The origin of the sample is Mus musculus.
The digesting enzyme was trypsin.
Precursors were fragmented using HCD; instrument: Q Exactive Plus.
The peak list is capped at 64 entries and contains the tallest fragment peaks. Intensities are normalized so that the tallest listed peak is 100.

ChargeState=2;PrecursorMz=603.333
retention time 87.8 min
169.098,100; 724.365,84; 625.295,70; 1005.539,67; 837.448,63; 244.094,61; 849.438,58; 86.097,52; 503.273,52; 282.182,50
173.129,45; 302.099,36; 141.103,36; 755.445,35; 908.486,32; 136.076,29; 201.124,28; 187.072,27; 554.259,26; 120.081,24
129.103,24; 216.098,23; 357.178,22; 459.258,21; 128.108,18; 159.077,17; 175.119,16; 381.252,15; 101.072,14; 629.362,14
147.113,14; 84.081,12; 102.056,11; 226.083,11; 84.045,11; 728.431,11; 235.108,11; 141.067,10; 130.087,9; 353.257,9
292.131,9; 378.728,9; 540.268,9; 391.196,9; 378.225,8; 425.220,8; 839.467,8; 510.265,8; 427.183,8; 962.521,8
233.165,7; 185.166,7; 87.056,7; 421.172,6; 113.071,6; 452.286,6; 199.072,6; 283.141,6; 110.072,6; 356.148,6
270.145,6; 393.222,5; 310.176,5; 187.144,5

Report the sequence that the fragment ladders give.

Neutral precursor mass: 1204.651 Da, from m/z 603.333 at charge 2+.

y ladder (C-terminus first), start = water + proton (19.018):
y1 175.119: +156.101 = R
y3 391.196: +216.077 = tentatively C + L/I, or D + T, or E + S, order unknown
y4 554.259: +163.063 = Y
y5 625.295: +71.036 = A
y6 724.365: +99.070 = V
y7 837.448: +113.083 = L/I
y8 908.486: +71.038 = A
y9 1005.539: +97.053 = P
Gap between the last y ion and the whole peptide (MH+): 200.12 = tentatively L/I + S, or T + V, order unknown

Together the steps give [200.12]PALVAY[216.077]R, with each open stretch written as its mass. L is written for L/I.

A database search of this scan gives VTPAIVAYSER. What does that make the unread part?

- VT: calculated 200.116, observed 200.12
- SE: calculated 216.075, observed 216.077
Calculated mass 1204.645 Da; observed 1204.651 Da.

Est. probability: 0.99
Annotation: 724.365 -> y_6, 625.295 -> y_5, 1005.539 -> y_9, 837.448 -> y_7, 86.097 -> Imm-L/I, 503.273 -> y_9^2+, 282.182 -> int. PAI, 173.129 -> a_2, 908.486 -> y_8, 136.076 -> Imm-Y, 201.124 -> b_2, 554.259 -> y_4, 175.119 -> y_1, 381.252 -> int. PAIV, 102.056 -> Imm-E, 84.045 -> Imm-E-H2O, 391.196 -> y_3, 452.286 -> int. PAIVA, 270.145 -> int. TPA